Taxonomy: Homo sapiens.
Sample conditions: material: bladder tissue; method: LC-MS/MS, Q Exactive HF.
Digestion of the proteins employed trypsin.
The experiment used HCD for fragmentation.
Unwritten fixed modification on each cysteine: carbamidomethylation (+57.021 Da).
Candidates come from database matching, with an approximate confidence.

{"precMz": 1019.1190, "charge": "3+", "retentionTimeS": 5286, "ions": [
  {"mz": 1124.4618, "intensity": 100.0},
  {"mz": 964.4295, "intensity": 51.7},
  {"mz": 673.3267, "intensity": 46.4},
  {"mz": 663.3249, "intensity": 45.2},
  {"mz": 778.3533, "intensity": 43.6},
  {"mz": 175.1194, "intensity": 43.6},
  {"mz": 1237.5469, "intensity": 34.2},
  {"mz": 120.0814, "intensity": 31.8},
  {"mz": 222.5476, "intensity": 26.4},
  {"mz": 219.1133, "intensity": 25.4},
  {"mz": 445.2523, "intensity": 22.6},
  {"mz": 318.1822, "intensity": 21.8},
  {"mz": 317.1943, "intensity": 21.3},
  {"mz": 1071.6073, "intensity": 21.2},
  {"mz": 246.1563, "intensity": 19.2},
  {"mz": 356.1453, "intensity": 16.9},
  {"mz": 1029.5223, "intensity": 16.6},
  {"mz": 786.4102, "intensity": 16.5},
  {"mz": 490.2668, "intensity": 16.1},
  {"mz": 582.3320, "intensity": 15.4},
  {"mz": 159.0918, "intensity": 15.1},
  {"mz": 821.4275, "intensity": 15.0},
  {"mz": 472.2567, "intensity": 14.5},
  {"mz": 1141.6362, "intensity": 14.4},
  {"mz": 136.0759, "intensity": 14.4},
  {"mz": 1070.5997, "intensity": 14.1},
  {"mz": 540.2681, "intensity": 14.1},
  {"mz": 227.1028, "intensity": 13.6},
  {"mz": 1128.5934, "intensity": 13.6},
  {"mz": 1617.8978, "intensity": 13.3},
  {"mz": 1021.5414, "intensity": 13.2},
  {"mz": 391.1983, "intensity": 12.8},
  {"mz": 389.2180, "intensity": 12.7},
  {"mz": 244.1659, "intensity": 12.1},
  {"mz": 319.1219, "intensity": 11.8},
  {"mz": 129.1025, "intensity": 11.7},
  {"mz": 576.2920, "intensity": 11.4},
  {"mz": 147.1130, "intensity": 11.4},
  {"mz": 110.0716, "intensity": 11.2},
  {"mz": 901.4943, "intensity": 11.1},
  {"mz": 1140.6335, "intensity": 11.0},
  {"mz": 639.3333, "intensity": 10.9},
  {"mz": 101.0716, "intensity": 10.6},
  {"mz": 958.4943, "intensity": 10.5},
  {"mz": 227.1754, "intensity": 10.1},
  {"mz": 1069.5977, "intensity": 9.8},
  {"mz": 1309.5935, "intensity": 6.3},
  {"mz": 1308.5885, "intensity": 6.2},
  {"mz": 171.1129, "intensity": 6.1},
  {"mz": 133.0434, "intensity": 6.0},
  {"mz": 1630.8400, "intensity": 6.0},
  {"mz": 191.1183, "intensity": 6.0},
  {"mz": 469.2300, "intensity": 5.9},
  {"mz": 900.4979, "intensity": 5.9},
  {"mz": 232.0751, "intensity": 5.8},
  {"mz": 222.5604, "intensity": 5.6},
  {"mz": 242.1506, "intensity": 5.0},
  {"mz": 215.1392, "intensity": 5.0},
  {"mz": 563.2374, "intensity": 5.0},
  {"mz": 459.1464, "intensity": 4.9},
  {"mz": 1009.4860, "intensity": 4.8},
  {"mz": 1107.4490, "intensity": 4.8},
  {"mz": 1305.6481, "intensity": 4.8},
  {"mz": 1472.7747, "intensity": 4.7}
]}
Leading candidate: FAVATPEELAVNNDDCAICWDSMQAAR isolated at M+1 0.90
Share of listed intensity explained: 65%
Cleavages seen: 18 of 26
Protein: E3 ubiquitin-protein ligase AMFR (AMFR, Q9UKV5)
Position in protein: 326-352
Protein's organism: Homo sapiens
Residues the ladder does not order: F1-A2, P6-L9, N12-C16
Annotated peaks:
175.1194  y1
246.1563  y2
317.1943  y3
445.2523  y4
576.2920  y5
663.3249  y6
778.3533  y7
964.4295  y8
1124.4618  y9
1237.5469  y10
1308.5885  y11
219.1133  b2
318.1822  b3
389.2180  b4
490.2668  b5
958.4943  b9
1029.5223  b10
1128.5934  b11
472.2567  b5-H2O
191.1183  a2
171.1129  int AV
227.1028  int PE
232.0751  int CA
242.1506  int AVA
356.1453  int PEE
459.1464  int NNDD
469.2300  int PEEL
540.2681  int PEELA
639.3333  int PEELAV
101.0716  imm Q
120.0814  imm F
133.0434  imm C(cam)
159.0918  imm W
1309.5935  y11 iso1